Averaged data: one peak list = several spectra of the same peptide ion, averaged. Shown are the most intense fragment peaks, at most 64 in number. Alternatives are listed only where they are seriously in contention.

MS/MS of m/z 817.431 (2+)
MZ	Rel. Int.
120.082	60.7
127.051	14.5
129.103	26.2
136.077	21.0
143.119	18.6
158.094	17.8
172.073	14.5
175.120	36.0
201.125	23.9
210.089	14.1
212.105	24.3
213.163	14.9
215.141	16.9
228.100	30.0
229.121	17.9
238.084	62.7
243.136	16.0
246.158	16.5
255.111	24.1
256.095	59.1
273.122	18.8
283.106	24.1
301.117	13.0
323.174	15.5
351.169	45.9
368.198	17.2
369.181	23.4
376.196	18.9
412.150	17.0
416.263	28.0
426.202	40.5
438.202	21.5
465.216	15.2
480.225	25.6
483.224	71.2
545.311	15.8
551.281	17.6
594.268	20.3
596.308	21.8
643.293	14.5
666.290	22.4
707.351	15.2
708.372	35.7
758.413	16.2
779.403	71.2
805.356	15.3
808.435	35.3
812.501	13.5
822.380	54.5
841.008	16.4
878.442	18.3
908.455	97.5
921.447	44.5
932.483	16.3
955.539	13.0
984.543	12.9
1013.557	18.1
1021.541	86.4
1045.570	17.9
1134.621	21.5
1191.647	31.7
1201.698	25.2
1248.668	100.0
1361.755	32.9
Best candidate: [Carbamidomethyl]-QSLGGLIEAYEAVAR - secure, 99%
PTMs: carbamidomethylation on the N-terminus
Intensity explained: 48%
Species: Escherichia coli
Residues whose order the peaks leave open: Q1-S2, E8-A9, A12-V13
Fragment assignments: immonium Y (136.077); a1 (158.094); y1 (175.120); internal SL (201.125); internal IE-CO (215.141); internal IE (243.136); y2 (246.158); b2-H2O (255.111); b2-NH3 (256.095); b2 (273.122); b3-H2O (368.198); b3-NH3 (369.181); y4 (416.263); b4-NH3 (426.202); b5-NH3 (483.224); y5 (545.311); y6 (708.372); precursor-H2O++ (808.435); y8 (908.455); y9 (1021.541); y10 (1134.621); y11 (1191.647); y12 (1248.668); y13 (1361.755)

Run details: The analysed material came from Escherichia coli. Fragmentation was carried out by HCD.